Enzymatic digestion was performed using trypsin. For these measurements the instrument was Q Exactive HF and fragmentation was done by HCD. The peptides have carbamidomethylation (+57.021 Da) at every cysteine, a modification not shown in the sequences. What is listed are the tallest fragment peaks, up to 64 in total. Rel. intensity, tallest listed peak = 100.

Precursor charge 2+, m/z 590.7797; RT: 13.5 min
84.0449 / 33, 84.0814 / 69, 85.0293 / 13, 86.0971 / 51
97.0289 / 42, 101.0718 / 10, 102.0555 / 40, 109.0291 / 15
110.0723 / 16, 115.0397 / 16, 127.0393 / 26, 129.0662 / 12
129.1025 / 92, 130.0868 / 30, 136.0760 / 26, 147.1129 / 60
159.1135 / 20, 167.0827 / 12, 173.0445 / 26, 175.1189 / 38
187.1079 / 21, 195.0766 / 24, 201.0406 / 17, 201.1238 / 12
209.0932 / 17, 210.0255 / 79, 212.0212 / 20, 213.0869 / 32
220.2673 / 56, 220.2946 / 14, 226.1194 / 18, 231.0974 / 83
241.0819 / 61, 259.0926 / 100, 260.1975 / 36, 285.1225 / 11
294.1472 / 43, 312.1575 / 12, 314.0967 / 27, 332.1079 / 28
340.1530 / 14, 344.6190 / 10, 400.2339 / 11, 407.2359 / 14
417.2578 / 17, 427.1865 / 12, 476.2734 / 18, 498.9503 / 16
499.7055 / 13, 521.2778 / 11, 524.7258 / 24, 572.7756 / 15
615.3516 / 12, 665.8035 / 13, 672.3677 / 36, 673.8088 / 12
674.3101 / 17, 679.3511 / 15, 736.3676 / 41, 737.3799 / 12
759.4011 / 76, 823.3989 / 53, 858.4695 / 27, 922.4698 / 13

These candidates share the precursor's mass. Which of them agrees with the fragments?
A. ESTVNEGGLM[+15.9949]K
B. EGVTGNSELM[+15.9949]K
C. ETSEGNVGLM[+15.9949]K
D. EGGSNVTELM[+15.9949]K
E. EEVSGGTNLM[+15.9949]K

E - EEVSGGTNLM[+15.9949]K. Matched b and y ions per candidate: 4 for A, 4 for B, 4 for C, 3 for D and 9 for E.

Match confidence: 0.99
Marked peaks: 147.11: y1 | 294.15: y2 | 407.24: y3 | 521.28: y4 | 679.35: y6 | 736.37: y7 | 823.40: y8 | 922.47: y9 | 259.09: b2 | 129.10: y1-H2O | 130.09: y1-NH3 | 615.35: y6-CH4SO | 672.37: y7-CH4SO | 759.40: y8-CH4SO | 858.47: y9-CH4SO | 241.08: b2-H2O | 340.15: b3-H2O | 427.19: b4-H2O | 102.06: a1 | 231.10: a2 | 84.04: immonium E-H2O | 84.08: immonium K-NH3 | 86.10: immonium L/I